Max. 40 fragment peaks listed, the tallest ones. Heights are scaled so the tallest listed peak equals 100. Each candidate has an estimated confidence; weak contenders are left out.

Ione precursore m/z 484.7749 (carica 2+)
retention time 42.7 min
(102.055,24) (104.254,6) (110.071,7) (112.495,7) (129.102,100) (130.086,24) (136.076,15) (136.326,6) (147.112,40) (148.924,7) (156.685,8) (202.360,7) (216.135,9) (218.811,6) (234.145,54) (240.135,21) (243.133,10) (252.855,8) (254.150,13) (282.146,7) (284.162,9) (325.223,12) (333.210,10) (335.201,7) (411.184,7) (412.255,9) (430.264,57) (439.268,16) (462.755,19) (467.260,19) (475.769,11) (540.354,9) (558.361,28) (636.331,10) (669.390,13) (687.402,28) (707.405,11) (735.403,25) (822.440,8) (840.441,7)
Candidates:
1. (pyro)-EGLEKPVSK, 0.75
Observed mass: 967.535 Da
Assignments: [(102.055, "imm(E)"), (129.102, "y_1-H2O"), (130.086, "y_1-NH3"), (147.112, "y_1"), (216.135, "y_2-H2O"), (234.145, "y_2"), (243.133, "internal LE"), (254.150, "a_3"), (282.146, "b_3"), (284.162, "internal PVS"), (325.223, "internal KPV"), (333.210, "y_3"), (335.201, "y_6-H2O^2"), (411.184, "b_4"), (412.255, "y_4-H2O"), (430.264, "y_4"), (475.769, "prec-H2O^2"), (540.354, "y_5-H2O"), (558.361, "y_5"), (636.331, "b_6"), (669.390, "y_6-H2O"), (687.402, "y_6"), (707.405, "a_7"), (735.403, "b_7"), (822.440, "b_8")]

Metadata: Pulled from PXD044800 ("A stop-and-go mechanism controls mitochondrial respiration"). The sample derives from Saccharomyces cerevisiae. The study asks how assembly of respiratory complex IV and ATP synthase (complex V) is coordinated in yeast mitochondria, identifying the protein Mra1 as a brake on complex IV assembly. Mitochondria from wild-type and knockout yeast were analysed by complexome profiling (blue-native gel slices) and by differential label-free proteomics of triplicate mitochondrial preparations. Experimental condition: material: mitochondria. The protease here was trypsin. Spectra from Orbitrap Exploris 480.